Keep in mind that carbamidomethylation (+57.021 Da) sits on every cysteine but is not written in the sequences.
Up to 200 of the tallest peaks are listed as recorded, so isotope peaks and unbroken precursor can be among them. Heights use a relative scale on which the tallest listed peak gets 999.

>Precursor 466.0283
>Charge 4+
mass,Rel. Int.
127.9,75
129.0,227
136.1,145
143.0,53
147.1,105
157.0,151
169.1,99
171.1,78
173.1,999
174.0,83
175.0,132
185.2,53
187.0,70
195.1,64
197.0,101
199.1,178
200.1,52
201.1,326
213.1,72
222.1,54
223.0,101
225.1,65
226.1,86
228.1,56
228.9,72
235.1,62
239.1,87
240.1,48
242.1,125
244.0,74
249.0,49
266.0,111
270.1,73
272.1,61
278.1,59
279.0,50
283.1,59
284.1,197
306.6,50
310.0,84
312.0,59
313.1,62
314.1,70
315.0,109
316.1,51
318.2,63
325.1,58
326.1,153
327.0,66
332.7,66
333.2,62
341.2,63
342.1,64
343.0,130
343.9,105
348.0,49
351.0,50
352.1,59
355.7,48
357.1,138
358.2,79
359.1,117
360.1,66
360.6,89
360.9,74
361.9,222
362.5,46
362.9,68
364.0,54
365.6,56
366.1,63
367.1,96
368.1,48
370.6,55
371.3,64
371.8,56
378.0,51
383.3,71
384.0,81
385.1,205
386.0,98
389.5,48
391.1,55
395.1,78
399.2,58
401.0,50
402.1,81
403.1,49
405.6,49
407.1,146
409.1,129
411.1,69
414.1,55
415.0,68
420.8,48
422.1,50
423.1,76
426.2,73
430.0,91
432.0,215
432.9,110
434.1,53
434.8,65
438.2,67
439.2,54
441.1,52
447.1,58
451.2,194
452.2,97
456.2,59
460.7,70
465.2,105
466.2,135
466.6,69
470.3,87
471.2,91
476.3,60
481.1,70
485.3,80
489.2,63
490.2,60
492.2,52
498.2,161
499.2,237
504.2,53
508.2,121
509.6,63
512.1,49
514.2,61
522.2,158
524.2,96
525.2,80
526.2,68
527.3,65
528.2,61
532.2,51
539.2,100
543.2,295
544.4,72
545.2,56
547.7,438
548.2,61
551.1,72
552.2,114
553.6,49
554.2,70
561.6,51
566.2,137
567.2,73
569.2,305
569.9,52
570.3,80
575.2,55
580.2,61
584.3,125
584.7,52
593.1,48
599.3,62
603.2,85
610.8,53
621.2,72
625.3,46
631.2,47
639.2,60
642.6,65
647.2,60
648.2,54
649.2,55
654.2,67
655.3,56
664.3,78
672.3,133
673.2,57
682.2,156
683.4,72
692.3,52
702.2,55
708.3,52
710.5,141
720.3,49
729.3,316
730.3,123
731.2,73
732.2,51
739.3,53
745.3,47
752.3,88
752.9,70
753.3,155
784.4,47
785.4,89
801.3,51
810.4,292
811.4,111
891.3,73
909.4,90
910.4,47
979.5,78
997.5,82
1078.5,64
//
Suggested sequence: TVILDKNPAVGALAITHK 99%
Mods: none
Elemental formula: C84H145N23O24
Theoretical neutral mass: 1860.0833 Da
From protein: Thioredoxin-disulfide reductase (Tery_1699, Q114W0)
Residues: 31-48
Organism: Trichodesmium erythraeum
Residues whose order the peaks leave open: T1-V2, L4-N7, P8-A9, A12-L13
Assigned peaks: 173.1 [a2]; 201.1 [b2]; 569.2 [y5]; 810.4 [y8]; 129.0 [y1-H2O]; 385.1 [y3]; 284.1 [y2]; 498.2 [y4]; 682.2 [b14++ or y6]; 753.3 [y7]; 811.4 [y8 isotope]; 266.0 [y2-H2O]; 147.1 [y1]; 539.2 [y11++]; 524.2 [b5-H2O]; 909.4 [y9]; 314.1 [b3]; 784.4 [b7]; 910.4 [y9 isotope]

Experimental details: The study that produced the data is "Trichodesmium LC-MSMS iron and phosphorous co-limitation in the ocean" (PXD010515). Derived from Trichodesmium erythraeum IMS101. Recorded for this sample: strain: IMS101. The protein sample was treated with trypsin for digestion. The mass spectrometer was Orbitrap Fusion. Fragment m/z values are accurate only to about 0.5.